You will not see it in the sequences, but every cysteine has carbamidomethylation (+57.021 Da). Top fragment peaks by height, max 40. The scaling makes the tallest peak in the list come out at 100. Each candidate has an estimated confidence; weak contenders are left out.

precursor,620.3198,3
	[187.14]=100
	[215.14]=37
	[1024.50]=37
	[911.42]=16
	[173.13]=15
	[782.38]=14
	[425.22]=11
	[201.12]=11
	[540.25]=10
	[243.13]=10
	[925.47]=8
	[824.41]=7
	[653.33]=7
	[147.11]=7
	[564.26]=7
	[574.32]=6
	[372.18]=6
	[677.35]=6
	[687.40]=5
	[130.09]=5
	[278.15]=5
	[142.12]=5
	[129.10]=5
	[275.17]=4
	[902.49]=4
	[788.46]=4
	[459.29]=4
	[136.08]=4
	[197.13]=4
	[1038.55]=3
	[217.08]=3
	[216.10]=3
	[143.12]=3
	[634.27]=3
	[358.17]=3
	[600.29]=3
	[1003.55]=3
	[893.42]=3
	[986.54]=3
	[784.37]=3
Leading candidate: NNDQISALTNTLDALQK, probability 90%
PTMs: none
Intensity explained: 12%
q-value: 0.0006
Peaks accounted for: y1-H2O+ at 129.10, y1-NH3+ at 130.09, y1+ at 147.11, y2+ at 275.17, y4+ at 459.29, y5+ at 574.32, y6+ at 687.40, y7+ at 788.46, y8+ at 902.49, y9+ at 1003.55
Probably co-isolated: TILEEIDFMK (2+, m/z 619.82): b2+ at 215.14, y2+ at 278.15, y3+ at 425.22, y4+ at 540.25, y5+ at 653.33, y6+ at 782.38, y7+ at 911.42, y8+ at 1024.50

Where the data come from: The digest was prepared with trypsin. The peptide ions were fragmented by HCD.